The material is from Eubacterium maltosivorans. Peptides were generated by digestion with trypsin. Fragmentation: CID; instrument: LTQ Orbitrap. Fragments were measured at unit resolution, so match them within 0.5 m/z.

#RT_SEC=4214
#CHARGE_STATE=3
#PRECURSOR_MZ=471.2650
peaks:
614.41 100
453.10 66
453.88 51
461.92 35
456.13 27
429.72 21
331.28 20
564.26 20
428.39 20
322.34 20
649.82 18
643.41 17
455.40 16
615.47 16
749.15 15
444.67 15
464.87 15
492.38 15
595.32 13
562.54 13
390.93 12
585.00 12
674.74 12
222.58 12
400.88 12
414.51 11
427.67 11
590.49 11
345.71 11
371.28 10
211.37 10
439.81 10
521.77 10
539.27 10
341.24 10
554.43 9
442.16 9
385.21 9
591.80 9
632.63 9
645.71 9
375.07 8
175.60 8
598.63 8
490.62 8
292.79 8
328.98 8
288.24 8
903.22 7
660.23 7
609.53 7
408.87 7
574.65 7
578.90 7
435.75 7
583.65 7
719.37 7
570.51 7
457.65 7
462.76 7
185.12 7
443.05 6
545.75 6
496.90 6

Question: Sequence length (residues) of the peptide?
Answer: Residues: 12.

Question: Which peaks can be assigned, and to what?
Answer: b2 (185.12), y2 (288.24), y5^2 (322.34), b7^2 (385.21), y7^2 (435.75), y8^2 (492.38), y10^2 (614.41), y5 (643.41), y11^2 (649.82)

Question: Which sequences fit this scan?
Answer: IADELKVPEELR, probability 0.99